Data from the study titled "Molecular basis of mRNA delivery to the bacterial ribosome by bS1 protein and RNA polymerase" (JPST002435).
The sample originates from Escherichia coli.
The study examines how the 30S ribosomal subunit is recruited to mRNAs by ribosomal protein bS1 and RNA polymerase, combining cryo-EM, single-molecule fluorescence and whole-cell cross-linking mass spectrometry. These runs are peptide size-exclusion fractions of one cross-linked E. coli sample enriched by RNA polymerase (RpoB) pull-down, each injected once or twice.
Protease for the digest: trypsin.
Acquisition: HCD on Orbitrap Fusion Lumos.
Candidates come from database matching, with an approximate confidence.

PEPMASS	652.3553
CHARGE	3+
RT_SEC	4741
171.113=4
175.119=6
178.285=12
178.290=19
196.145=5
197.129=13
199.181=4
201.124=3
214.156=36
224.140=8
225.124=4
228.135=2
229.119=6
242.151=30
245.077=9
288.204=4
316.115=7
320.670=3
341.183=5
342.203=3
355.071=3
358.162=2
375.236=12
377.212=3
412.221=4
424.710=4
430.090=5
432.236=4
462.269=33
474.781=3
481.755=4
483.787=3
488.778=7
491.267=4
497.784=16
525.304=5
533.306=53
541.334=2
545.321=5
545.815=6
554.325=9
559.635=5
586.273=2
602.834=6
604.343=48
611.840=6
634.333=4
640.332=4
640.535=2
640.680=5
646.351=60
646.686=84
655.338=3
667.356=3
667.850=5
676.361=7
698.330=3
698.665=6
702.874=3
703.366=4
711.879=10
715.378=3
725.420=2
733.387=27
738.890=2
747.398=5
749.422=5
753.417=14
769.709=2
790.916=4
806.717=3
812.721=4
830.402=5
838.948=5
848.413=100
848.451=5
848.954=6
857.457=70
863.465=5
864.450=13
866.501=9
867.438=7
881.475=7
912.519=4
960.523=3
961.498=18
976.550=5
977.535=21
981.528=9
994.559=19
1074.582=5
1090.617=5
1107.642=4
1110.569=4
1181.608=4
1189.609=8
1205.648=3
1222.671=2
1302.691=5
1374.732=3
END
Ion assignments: y1 +R (175.12), y2 +I (288.20), y3 +S (375.24), y4 +S (462.27), y5 +A (533.31), y6 +A (604.34), y7 +E (733.39), y8 +D (848.41), y8^2+ (424.71), y9 +I (961.50), y10 +L (1074.58), y11 +D (1189.61), y12 +I (1302.69), y16^2+ (857.46), b2 +QL (242.15), b8 (881.48), b9 +L (994.56), b9^2+ (497.78), b10 +I (1107.64), b10^2+ (554.33), b11 +D (1222.67), b11^2+ (611.84), b12^2+ +E (676.36), b13^2+ +A (711.88), b14^2+ +A (747.40), b15^2+ +S (790.92), y7-18 (715.38), y8-18 (830.40), y16-18^2+ (848.45), b2-18 (224.14), b2-17 (225.12), b7-17 (749.42), b8-18 (863.47), b8-17 (864.45), b8-18^2+ (432.24), b9-18 (976.55), b9-17 (977.54), b9-18^2+ (488.78), b10-17 (1090.62), b10-18^2+ (545.32), b10-17^2+ (545.82), b11-17 (1205.65), b11-18^2+ (602.83), b12-18^2+ (667.36), b12-17^2+ (667.85), b13-18^2+ (702.87), b13-17^2+ (703.37), b14-17^2+ (738.89), a2 (214.16), precursor-18^3+ (646.35), precursor-17^3+ (646.69), int(SI) (201.12), int(ID) (229.12), int(DE) (245.08), int(DEA) (316.12), int(PDK) (341.18), int(IDL) (342.20), int(IDE) (358.16), int(PDKA) (412.22), int(PDKAI) (525.30), int(PDKAID) (640.33), y16-18^2+ isotope (848.95)
Assignment: QLPDKAIDLIDEAASSIR - confident, 99%
Formula: C84H143N23O30
Share of listed intensity explained: 82%
Backbone bonds with an ion: 13 of 17
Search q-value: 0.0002
Protein's organism: Escherichia coli
Residues the ladder does not order: Q1-L2, P3-A6